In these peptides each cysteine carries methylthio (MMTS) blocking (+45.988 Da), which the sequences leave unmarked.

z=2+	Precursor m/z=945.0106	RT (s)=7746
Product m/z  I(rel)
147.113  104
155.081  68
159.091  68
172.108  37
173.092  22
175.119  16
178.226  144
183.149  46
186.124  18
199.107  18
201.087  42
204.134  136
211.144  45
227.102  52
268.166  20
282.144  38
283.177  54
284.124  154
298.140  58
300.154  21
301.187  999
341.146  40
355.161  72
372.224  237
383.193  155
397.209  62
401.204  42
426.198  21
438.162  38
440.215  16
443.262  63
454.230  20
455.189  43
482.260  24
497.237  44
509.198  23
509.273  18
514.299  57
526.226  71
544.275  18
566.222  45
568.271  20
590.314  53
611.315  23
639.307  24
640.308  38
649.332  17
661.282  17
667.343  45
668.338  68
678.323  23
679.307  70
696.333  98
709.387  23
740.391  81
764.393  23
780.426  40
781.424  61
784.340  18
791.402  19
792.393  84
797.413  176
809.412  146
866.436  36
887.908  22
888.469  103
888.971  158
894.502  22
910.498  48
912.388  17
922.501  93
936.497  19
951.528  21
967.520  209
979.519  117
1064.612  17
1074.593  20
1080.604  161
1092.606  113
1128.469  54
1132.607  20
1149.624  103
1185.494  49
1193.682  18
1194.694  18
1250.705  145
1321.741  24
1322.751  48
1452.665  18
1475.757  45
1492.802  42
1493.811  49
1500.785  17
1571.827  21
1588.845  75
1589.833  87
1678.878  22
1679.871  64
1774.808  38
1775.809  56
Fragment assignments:
147.113: y1
204.134: y2
301.187: y3
372.224: y4
443.262: y5
514.299: y6
740.391: y8
797.413: y9
910.498: y10
967.520: y11
1080.604: y12
1193.682: y13
1250.705: y14
1321.741: y15
1492.802: y17
1678.878: y19
888.469: y20++
211.144: b2
268.166: b3
397.209: b4
454.230: b5
568.271: b6
639.307: b7
696.333: b8
809.412: b9
922.501: b10
979.519: b11
1092.606: b12
1149.624: b13
1588.845: b18
186.124: y2-H2O
283.177: y3-H2O
709.387: y16-H2O++
678.323: b8-H2O
679.307: b8-NH3
791.402: b9-H2O
792.393: b9-NH3
1074.593: b12-H2O
1132.607: b13-NH3
1500.785: b17-NH3
183.149: a2
611.315: a7
668.338: a8
781.424: a9
894.502: a10
951.528: a11
1064.612: a12
936.497: p-NH3++
155.081: internal-PG
173.092: internal-EA-CO
199.107: internal-PE-CO
201.087: internal-EA
227.102: internal-PE
284.124: internal-PGE
298.140: internal-PEA
341.146: internal-PGEG
355.161: internal-GPEA
440.215: internal-PEAAA
455.189: internal-PGEGN
526.226: internal-PGEGNA
888.971: y20++ isotope
1194.694: y13 isotope
1493.811: y17 isotope
Likeliest peptide: LPGEGNAGLLGLGPEAAAPGK
Match probability: 99%
PTMs: none
Formula: C83H137N23O27
Bond coverage: 19 of 20
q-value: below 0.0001
Measured neutral mass: 1888.007 Da

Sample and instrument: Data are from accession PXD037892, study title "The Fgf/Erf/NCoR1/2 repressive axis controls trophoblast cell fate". Sample origin: Mus musculus. Sample conditions: strain: TSGFP trophoblast stem cell line; material: trophoblast stem cells; genotype: Tbl1x-3xFlag overexpression; treatment: PD0325901; dose: 3 µM; extract: anti-FLAG co-immunoprecipitation of nuclear extract, on-bead digest; method: Orbitrap Fusion Lumos. The peptides come from proteins digested with trypsin. MS/MS fragmentation: HCD.